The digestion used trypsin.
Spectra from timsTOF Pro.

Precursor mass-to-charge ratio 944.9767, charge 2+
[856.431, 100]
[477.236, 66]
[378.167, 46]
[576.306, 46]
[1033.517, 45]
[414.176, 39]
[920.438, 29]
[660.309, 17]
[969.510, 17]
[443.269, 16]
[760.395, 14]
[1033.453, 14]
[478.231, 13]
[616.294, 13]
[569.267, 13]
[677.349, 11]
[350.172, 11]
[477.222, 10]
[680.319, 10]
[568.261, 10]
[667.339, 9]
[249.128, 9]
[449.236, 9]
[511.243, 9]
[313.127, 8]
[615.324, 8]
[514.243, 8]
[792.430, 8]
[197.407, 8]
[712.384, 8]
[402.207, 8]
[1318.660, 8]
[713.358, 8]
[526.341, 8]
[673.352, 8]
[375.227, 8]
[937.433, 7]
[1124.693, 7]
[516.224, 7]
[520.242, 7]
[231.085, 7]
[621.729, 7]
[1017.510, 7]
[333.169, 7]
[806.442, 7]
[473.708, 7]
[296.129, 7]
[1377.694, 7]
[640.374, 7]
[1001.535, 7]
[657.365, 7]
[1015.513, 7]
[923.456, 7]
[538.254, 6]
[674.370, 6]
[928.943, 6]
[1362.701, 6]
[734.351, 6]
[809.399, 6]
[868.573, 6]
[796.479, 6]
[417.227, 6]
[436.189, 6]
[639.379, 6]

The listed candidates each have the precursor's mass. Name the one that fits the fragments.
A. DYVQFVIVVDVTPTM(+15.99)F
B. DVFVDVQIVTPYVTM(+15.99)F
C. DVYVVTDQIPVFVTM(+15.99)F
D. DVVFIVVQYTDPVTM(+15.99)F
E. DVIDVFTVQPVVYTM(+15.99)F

Pick C, DVYVVTDQIPVFVTM(+15.99)F. Matched b and y ion counts: 3 for A, 2 for B, 11 for C, 2 for D and 3 for E.

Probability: 99%
Ion assignments:
y2	313.127
y3	414.176
y5	660.309
y7	856.431
y8	969.510
b3	378.167
b4	477.236
b5	576.306
b6	677.349
b8	920.438
b9	1033.517
y7-CH4SO	792.430
b9-H2O	1015.513
a3	350.172
int. PVFV	443.269